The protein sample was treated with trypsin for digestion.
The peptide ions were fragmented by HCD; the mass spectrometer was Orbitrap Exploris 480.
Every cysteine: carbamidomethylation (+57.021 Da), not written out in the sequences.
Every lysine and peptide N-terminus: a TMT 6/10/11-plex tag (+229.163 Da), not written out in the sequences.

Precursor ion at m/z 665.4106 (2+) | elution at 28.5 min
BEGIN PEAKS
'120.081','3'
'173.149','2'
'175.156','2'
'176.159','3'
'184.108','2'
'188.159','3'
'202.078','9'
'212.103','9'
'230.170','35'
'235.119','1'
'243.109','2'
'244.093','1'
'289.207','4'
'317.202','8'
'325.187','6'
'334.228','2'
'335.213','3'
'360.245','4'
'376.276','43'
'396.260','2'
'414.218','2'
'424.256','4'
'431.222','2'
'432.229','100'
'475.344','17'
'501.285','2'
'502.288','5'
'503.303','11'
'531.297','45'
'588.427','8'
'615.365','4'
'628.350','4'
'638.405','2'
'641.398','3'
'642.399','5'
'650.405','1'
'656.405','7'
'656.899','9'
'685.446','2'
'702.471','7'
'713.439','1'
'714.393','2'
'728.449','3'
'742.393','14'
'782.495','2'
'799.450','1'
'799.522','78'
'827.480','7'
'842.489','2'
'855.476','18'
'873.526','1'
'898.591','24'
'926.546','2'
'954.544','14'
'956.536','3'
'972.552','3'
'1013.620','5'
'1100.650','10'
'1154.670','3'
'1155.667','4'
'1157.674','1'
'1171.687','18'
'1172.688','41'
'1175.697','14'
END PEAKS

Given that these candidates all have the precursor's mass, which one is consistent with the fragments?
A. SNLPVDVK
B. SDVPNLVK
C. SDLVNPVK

Choice B, SDVPNLVK.

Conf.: 0.99
Fragment annotation: 184.108 [int(PN-CO)], 212.103 [int(PN)], 230.170 [whole tag], 289.207 [a1], 317.202 [b1], 325.187 [int(PNL)], 376.276 [y1], 414.218 [b2-H2O], 424.256 [int(VPNL)], 432.229 [b2], 475.344 [y2], 503.303 [a3], 531.297 [b3], 588.427 [y3], 628.350 [b4], 656.405 [precursor-H2O 2+], 656.899 [precursor-NH3 2+], 685.446 [y4-NH3], 702.471 [y4], 714.393 [a5], 742.393 [b5], 782.495 [y5-NH3], 799.522 [y5], 827.480 [a6], 855.476 [b6], 898.591 [y6], 926.546 [a7], 954.544 [b7], 1013.620 [y7]